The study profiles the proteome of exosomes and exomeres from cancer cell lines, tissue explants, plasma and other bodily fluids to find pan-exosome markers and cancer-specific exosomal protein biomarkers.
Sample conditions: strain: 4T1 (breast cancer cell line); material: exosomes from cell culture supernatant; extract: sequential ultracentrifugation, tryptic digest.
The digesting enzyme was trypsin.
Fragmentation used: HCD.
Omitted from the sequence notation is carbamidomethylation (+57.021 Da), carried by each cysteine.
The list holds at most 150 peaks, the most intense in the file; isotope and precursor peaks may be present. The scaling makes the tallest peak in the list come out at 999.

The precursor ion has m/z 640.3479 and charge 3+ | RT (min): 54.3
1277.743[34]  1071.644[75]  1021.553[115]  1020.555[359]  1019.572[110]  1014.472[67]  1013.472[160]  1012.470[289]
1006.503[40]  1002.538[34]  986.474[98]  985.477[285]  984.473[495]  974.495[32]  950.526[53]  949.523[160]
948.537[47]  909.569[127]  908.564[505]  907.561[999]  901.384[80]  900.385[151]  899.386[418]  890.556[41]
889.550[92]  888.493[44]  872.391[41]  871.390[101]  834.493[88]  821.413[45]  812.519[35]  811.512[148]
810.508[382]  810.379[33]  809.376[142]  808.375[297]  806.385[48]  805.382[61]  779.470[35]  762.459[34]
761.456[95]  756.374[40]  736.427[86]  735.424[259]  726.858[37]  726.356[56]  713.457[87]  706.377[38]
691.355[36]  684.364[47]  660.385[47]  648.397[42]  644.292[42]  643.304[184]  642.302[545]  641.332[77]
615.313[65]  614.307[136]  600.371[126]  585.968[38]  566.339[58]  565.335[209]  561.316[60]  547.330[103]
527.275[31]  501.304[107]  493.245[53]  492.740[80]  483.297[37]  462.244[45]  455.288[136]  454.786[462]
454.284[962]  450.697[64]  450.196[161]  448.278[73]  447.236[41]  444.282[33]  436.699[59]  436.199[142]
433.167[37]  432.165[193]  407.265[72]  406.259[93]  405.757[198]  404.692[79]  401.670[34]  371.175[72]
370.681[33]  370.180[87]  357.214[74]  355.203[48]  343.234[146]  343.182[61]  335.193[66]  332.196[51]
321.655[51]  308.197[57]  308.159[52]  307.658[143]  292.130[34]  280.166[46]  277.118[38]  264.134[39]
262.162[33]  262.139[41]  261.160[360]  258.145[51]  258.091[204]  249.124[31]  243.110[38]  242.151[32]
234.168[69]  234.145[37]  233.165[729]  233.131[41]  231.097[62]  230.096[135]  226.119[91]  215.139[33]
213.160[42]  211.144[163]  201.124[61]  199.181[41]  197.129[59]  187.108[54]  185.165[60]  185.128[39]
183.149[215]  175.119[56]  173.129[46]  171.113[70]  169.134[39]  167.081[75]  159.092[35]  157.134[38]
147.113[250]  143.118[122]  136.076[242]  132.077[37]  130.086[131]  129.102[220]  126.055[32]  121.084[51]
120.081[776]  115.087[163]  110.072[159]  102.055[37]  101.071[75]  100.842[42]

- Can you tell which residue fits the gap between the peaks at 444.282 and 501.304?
  For a gap of 57.022, the match is glycine (G), with residue mass 57.021.

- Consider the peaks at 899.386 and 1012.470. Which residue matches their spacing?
  The two peaks differ by 113.084; this matches leucine or isoleucine (L/I), residue mass 113.084.

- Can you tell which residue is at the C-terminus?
  Lysine, i.e. K.

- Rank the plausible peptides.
  DRCPLPCIPPLVGTPVK [99%]

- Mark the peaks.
  129.102 y1-H2O, 130.086 y1-NH3, 147.113 y1, 242.151 y5-H2O 2+, 258.145 internal VGT, 308.197 internal PLP, 321.655 b5 2+, 343.234 y3, 370.180 b6 2+, 370.681 b6 2+ iso1, 371.175 internal CPL, 405.757 y8 2+, 406.259 y8 2+ iso1, 407.265 internal PPLV, 432.165 b3, 433.167 b3 iso1, 444.282 y4, 450.196 b7 2+, 450.697 b7 2+ iso1, 454.284 y9 2+, 454.786 y9 2+ iso1, 455.288 y9 2+ iso2, 483.297 y5-H2O, 501.304 y5, 527.275 internal RCPL, 565.335 internal PPLVGT, 566.339 internal PPLVGT iso1, 600.371 y6, 614.307 a5, 615.313 a5 iso1, 642.302 b5, 643.304 b5 iso1, 713.457 y7, 735.424 y14-H2O 2+, 810.508 y8, 811.512 y8 iso1, 812.519 y8 iso2, 871.390 a7, 872.391 a7 iso1, 889.550 y9-H2O, 890.556 y9-H2O iso1, 899.386 b7, 900.385 b7 iso1, 901.384 b7 iso2, 907.561 y9, 908.564 y9 iso1, 909.569 y9 iso2, 984.473 a8, 985.477 a8 iso1, 986.474 a8 iso2, 1012.470 b8, 1013.472 b8 iso1, 1014.472 b8 iso2